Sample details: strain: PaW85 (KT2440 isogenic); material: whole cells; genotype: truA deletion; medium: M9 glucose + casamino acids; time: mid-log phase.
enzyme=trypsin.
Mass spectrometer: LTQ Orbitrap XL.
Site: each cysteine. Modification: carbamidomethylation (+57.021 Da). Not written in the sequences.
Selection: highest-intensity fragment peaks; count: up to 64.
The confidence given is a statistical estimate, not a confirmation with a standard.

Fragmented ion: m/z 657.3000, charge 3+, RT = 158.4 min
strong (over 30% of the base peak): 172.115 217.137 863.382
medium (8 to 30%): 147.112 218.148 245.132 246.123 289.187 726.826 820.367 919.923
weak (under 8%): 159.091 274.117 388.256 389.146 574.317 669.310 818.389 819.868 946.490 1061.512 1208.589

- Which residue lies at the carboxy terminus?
  Lysine [K].

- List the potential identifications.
  MLSWDEFDKEDGEVAAK
Estimated probability: 95%
Next best: MLSWDEFDKEDGEAVAK (prob. 5%)
The fragments do not clearly separate these candidates.

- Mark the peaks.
  - y1, 147.11
- W immonium, 159.09
- a2, 217.14
- y2, 218.15
- b2, 245.13
- internal-SW-CO, 246.12
- internal-SW, 274.12
- y3, 289.19
- y4, 388.26
- internal-SWD, 389.15
- y6, 574.32
- y12++, 669.31
- y13++, 726.83
- y8, 818.39
- y14++, 819.87
- y14++ iso1, 820.37
- y15++, 863.38
- y16++, 919.92
- y9, 946.49
- y10, 1061.51
- y11, 1208.59

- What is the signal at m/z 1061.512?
  m/z 1061.512 represents y10, namely the last 10 residues (DKEDGEVAAK), charge 1+.